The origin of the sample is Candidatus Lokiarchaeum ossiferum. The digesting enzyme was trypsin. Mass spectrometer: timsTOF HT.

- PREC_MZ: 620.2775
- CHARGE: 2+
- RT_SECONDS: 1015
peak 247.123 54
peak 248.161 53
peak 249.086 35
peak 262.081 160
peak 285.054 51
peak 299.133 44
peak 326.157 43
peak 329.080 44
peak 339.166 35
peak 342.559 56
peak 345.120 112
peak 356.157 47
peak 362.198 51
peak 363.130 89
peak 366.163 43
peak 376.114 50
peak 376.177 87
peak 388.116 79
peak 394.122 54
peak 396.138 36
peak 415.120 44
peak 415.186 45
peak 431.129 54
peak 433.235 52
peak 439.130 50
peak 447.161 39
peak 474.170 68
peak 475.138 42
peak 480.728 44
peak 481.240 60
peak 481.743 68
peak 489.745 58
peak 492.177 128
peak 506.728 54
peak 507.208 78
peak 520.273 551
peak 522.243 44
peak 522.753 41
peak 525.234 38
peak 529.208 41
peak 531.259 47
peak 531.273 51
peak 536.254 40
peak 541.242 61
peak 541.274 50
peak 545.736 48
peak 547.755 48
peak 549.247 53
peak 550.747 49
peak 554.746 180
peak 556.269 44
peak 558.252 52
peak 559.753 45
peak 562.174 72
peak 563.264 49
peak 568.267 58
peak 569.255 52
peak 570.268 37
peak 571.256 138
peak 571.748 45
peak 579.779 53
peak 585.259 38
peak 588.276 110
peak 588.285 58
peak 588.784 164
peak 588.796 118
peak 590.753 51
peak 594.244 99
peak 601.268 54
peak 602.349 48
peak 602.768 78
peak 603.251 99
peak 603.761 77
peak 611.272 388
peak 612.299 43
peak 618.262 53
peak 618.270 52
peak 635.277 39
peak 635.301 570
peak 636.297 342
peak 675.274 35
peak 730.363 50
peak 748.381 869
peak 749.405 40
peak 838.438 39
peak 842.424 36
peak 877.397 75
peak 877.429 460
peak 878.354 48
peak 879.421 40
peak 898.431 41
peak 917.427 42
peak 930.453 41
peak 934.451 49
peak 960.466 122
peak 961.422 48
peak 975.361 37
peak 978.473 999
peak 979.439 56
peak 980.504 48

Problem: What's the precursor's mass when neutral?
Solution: Evaluating 2 × (m/z − 1.00728) gives 1238.540 Da.

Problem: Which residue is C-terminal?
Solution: The residue is lysine (K).

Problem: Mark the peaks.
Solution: 248.161 = y2+ +TK | 362.198 = y3+ +N | 433.235 = y4+ +A | 520.273 = y5+ +S | 635.301 = y6+ +D | 748.381 = y7+ +L | 877.429 = y8+ +E | 978.473 = y9+ +T | 489.745 = y9++ | 563.264 = y10++ +M[Oxidation] | 262.081 = b2+ +NM[Oxidation] | 363.130 = b3+ +T | 492.177 = b4+ +E | 878.354 = b8+ | 618.270 = y6-NH3+ | 730.363 = y7-H2O+ | 960.466 = y9-H2O+ | 480.728 = y9-H2O++ | 531.259 = y10-CH4SO++ | 554.746 = y10-NH3++ | 299.133 = b3-CH4SO+ | 345.120 = b3-H2O+ | 474.170 = b4-H2O+ | 975.361 = b9-NH3+ | 611.272 = precursor-H2O++

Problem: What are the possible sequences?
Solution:
  NM[Oxidation]TELDSANTK | 0.99

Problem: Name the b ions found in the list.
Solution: b2, b3, b4 and b8.

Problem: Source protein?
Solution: Chromosome partition protein Smc (NEF87_004941, A0ABY6HYP9), residues 47 to 57.

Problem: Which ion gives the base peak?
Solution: Ion y9+ is the peak at m/z 978.473: the last 9 residues (TELDSANTK), charge 1+.